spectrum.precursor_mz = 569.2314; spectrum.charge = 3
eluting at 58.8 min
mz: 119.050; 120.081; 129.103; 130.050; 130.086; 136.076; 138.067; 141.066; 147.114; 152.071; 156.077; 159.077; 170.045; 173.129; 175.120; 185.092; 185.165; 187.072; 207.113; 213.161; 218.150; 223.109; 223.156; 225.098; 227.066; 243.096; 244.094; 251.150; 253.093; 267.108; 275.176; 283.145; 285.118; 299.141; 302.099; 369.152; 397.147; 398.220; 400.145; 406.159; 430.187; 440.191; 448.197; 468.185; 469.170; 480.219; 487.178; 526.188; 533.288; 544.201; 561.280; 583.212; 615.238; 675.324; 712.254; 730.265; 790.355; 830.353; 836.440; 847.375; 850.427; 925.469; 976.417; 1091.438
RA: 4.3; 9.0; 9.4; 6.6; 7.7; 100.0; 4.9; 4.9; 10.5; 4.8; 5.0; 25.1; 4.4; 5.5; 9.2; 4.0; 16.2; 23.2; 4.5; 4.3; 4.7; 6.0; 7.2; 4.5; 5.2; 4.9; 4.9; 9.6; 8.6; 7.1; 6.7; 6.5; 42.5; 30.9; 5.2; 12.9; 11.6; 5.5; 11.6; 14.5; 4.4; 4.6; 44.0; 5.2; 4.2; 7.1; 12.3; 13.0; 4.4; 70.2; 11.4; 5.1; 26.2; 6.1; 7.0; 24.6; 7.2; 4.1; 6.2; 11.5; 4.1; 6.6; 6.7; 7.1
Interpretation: YFHINDGEDAGSDHE
Confidence: 99%
Lower-ranked matches: none in contention
Formula: C72H96N20O29
Calculated mass: 1704.6652 Da
Precursor mass error: +4.2 ppm
Explained intensity: 72%
Bonds covered: 11 of 14
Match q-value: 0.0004
Protein: Large ribosomal subunit protein eL22 (rpl-22, P52819)
Taxon: Caenorhabditis elegans
Labelled peaks:
285.118: y2
400.145: y3
487.178: y4
244.094: y4 2+
544.201: y5
615.238: y6
730.265: y7
448.197: b3
561.280: b4
675.324: b5
790.355: b6
847.375: b7
976.417: b8
1091.438: b9
130.050: y1-H2O
267.108: y2-H2O
469.170: y4-H2O
526.188: y5-H2O
712.254: y7-H2O
430.187: b3-H2O
830.353: b7-NH3
283.145: a2
533.288: a4
159.077: int(GE-CO)
187.072: int(GE)
223.156: int(HI-CO)
225.098: int(DH-CO)
251.150: int(HI)
253.093: int(DH)
302.099: int(DGE)
397.147: int(GSDH)
398.220: int(FHI)
480.219: int(HIND)
120.081: Imm-F
136.076: Imm-Y

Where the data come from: The study covers Caenorhabditis elegans and Homo sapiens. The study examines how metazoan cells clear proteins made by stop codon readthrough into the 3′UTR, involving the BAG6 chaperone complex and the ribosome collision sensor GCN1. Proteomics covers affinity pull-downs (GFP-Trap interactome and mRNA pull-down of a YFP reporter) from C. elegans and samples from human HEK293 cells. For digestion, trypsin was used. The peptide ions were fragmented by HCD; the mass spectrometer was Q Exactive HF.